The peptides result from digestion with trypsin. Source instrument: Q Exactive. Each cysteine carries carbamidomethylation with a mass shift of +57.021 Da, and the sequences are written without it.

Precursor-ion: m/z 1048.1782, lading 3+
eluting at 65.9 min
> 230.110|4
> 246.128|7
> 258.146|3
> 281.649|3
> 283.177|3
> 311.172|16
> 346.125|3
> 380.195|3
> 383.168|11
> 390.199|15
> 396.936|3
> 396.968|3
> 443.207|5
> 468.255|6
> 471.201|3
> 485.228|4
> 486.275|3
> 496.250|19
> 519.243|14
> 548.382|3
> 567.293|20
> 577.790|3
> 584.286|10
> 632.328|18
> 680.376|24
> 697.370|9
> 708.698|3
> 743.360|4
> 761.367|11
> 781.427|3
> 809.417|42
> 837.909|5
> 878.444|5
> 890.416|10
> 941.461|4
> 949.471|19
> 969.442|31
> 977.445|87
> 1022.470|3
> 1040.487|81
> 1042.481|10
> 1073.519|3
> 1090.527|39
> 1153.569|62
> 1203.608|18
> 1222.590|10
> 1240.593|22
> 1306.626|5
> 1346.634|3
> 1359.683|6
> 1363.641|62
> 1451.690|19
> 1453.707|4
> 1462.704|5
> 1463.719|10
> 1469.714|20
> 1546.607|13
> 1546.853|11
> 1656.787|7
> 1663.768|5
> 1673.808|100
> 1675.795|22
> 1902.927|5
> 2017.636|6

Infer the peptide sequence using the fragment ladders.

Precursor m/z 1048.1782 at 3+ works out to 3141.513 Da neutral mass.

Series: y; read from: C-terminus; start: water plus a proton (19.018):
y ion 390.199: +371.181 = an unread stretch
y ion 519.243: +129.044 = E
y ion 632.328: +113.085 = L/I
y ion 761.367: +129.039 = E
y ion 890.416: +129.049 = E
y ion 977.445: +87.029 = S
y ion 1090.527: +113.082 = L/I
y ion 1203.608: +113.081 = L/I
y ion 1363.641: +160.033 = C(+57.02)
y ion 1462.704: +99.063 = V
y ion 1673.808: +211.104 = a gap, perhaps N + P
y ion 1902.927: +229.119 = a gap, perhaps Q + T
Beyond the last y ion, up to the whole peptide (MH+): 1239.59 = an unread stretch

From the N-terminus, the b series, with one proton (1.007) as its origin:
b ion 383.168: +382.161 = an unread stretch
b ion 496.250: +113.082 = L/I
b ion 567.293: +71.043 = A
b ion 680.376: +113.083 = L/I
b ion 809.417: +129.041 = E
b ion 969.442: +160.025 = C(+57.02)
b ion 1040.487: +71.045 = A
b ion 1153.569: +113.082 = L/I
b ion 1240.593: +87.024 = S
b ion 1469.714: +229.121 = a gap, perhaps Q + T

Combined: <382.161>LALECALS<229.121><211.104>VCLLSEELE<371.181>. These steps give only the mass of each gap. Any L could be I.

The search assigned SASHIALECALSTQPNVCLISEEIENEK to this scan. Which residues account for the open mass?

Gap 382.161 -> SASH (382.160)
Gap 229.121 -> TQ (229.106)
Gap 211.104 -> PN (211.096)
Gap 371.181 -> NEK (371.180)
Its calculated mass is 3141.496 Da, and the precursor gives 3141.513.

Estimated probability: 99%
Peak labels: 1673.81 y14+, 977.45 y8+, 1040.49 b10+, 1153.57 b11+, 1363.64 y11+, 809.42 b8+, 1090.53 y9+, 969.44 b9+, 680.38 b7+, 1240.59 b12+, 1469.71 b14+, 567.29 b6+, 1451.69 b14-H2O+, 496.25 b5+, 1203.61 y10+, 632.33 y5+, 311.17 PNV internal, 390.20 y3+, 519.24 y4+, 383.17 b4+, 761.37 y6+, 890.42 y7+, 1222.59 b12-H2O+, 584.29 PNVCL internal, 697.37 PNVCLI internal, 1656.79 y14-NH3+, 468.26 a5+, 1462.70 y12+, 1902.93 y16+, 1663.77 b16-NH3+, 485.23 b9++, 743.36 y6-H2O+, 1346.63 y11-NH3+, 258.15 y2-H2O+, 471.20 PNVC internal, 346.13 SEE internal, 1022.47 b10-H2O+, 781.43 a8+, 486.28 VCLI internal